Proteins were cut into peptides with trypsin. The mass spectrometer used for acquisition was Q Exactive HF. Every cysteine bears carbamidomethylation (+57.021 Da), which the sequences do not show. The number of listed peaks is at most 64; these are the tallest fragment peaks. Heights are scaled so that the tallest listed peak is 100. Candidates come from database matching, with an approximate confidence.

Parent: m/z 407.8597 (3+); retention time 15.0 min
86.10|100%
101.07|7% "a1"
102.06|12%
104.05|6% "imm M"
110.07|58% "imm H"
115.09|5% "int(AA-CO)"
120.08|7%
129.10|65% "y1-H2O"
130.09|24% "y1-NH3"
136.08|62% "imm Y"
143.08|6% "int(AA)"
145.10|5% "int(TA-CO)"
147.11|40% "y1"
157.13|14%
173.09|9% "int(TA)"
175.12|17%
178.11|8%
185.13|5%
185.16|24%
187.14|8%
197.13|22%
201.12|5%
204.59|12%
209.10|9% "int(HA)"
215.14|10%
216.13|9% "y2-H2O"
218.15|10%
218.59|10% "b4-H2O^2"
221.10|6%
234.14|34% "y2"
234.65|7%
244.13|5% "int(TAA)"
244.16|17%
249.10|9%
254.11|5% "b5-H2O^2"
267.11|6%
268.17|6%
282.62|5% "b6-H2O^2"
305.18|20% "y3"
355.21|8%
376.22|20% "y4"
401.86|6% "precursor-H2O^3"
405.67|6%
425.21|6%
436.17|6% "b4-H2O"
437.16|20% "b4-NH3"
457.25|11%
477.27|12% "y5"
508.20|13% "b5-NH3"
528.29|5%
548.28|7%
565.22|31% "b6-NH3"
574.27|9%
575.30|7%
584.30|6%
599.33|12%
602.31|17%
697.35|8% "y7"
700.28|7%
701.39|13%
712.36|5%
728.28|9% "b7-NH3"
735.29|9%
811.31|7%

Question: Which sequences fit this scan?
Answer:
1. QGMHAGYTAASK [firm, 99%]

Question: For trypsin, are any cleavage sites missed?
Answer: Missed sites: 0.

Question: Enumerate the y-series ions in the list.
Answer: y1, y2, y3, y4, y5 and y7.